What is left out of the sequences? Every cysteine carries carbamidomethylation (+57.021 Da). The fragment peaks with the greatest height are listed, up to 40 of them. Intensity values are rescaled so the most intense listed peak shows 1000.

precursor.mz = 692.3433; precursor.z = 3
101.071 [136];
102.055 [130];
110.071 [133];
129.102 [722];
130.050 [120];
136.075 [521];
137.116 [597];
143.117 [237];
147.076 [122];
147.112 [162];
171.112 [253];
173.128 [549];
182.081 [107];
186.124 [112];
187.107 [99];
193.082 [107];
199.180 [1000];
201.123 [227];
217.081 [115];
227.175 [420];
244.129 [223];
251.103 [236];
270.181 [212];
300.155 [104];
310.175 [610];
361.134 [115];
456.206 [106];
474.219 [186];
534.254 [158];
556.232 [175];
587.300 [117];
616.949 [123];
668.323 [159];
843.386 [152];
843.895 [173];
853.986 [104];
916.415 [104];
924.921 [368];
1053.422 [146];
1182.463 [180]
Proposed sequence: LIYSGKQMNDEKTAADYK (highly likely, 90%)
Calculated monoisotopic mass: 2074.0041 Da
Error: +1.9 ppm
Matched intensity: 55%
Backbone bonds with an ion: 5 of 17
Protein: Ubiquitin-like protein NEDD8 (NEDD8, Q15843)
Taxon: Homo sapiens
Residues the ladder does not order: S4-K12, T13-D16
Fragment assignments: immonium Q = 101.071 | immonium E = 102.055 | y1-H2O+ = 129.102 | immonium Y = 136.075 | y2-NH3++ = 147.076 | y1+ = 147.112 | a2+ = 199.180 | b2+ = 227.175 | int(TAA) = 244.129 | y2+ = 310.175 | int(DEKT) = 474.219 | y16+++ = 616.949 | y6+ = 668.323 | y15++ = 843.386 | y15++ isotope = 843.895 | y16-NH3++ = 916.415 | y16++ = 924.921

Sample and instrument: The biological material was derived from Homo sapiens. The sample: material: cell lysate; method: SILAC, Q Exactive; silac pair: MCF-10A vs MCF-7. Proteolysis was carried out with trypsin. Dissociation method: HCD.